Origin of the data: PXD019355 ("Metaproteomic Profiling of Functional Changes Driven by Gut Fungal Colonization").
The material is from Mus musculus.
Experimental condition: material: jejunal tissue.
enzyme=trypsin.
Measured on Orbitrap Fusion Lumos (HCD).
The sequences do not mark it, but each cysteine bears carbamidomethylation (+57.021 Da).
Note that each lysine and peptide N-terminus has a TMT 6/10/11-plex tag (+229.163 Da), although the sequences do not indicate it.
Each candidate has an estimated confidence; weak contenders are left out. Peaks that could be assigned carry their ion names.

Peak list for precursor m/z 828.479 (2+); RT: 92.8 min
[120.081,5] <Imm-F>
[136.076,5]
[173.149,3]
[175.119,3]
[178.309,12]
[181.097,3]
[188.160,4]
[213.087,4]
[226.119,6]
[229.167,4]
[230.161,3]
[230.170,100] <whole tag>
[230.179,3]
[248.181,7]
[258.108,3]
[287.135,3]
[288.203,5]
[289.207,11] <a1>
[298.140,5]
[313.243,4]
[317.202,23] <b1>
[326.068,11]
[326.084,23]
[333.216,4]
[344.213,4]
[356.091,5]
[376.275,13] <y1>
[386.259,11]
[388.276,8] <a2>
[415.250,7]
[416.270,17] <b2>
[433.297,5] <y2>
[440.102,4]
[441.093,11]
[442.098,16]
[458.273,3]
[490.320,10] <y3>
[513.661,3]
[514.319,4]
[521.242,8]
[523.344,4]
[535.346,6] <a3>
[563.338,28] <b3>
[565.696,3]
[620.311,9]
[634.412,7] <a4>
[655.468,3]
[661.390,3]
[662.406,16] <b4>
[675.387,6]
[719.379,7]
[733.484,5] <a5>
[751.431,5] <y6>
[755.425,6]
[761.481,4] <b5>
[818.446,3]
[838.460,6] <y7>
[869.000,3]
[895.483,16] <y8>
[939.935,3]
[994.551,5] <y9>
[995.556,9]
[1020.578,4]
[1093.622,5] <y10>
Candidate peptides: {"SVFVVGSGGFGGK": 0.99}
Bond coverage: 10 of 12; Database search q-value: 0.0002; Protein: Peroxisomal multifunctional enzyme type 2 (Hsd17b4, P51660); Position in protein: 459-471; Species: Mus musculus; Measured neutral mass: 1654.943 Da; Residues the ladder does not order: G8-F10